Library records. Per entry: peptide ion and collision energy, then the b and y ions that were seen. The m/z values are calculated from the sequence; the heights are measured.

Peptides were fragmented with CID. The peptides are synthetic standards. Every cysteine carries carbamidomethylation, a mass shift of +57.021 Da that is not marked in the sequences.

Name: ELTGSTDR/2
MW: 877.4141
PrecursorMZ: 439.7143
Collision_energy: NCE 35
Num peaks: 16
175.119 24 y(1)
243.134 18 b(2)
268.127 47 y(5) 2+
290.146 19 y(2)
318.651 98 y(6) 2+
344.182 7 b(3)
375.193 6 y(7) 2+
391.194 100 y(3)
401.203 7 b(4)
478.226 34 y(4)
488.235 3 b(5)
535.247 73 y(5)
589.283 2 b(6)
636.295 66 y(6)
704.310 6 b(7)
749.379 5 y(7)

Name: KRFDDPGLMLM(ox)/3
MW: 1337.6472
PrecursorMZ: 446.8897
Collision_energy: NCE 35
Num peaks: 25
143.105 1 b(2) 2+
166.053 10 y(1)
274.153 1 b(4) 2+
279.137 9 y(2)
285.203 1 b(2)
331.666 6 b(5) 2+
380.193 1 b(6) 2+
408.704 1 b(7) 2+
410.178 2 y(3)
432.272 1 b(3)
465.246 4 b(8) 2+
523.262 1 y(4)
530.766 20 b(9) 2+
547.299 1 b(4)
580.283 1 y(5)
587.308 100 b(10) 2+
662.326 2 b(5)
677.336 2 y(6)
759.378 1 b(6)
792.363 1 y(7)
816.400 1 b(7)
907.390 1 y(8)
929.484 1 b(8)
1054.458 1 y(9)
1060.524 1 b(9)

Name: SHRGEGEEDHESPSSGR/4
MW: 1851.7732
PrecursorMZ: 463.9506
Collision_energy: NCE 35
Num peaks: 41
175.119 1 y(1)
191.103 1 b(3) 2+
208.766 1 b(6) 3+
225.098 8 b(2)
232.140 1 y(2)
252.132 26 y(5) 2+
284.135 11 b(5) 2+
295.648 8 y(6) 2+
312.646 1 b(6) 2+
324.477 2 y(9) 3+
333.137 3 b(9) 3+
360.170 1 y(7) 2+
377.167 4 b(7) 2+
378.823 24 b(10) 3+
381.199 2 b(3)
406.204 14 y(4)
421.838 48 b(11) 3+
428.699 2 y(8) 2+
438.221 1 b(4)
441.689 13 b(8) 2+
450.848 100 b(12) 3+
472.527 1 y(13) 3+
483.199 4 b(13) 3+
486.212 11 y(9) 2+
491.534 3 y(14) 3+
499.202 36 b(9) 2+
503.257 52 y(5)
512.210 2 b(14) 3+
543.568 13 y(15) 3+
550.734 2 y(10) 2+
560.228 7 b(16) 3+
567.732 23 b(10) 2+
590.289 36 y(6)
615.255 1 y(11) 2+
624.285 1 b(6)
632.253 12 b(11) 2+
643.766 1 y(12) 2+
675.769 4 b(12) 2+
719.332 9 y(7)
883.378 1 y(16) 2+
997.397 1 b(9)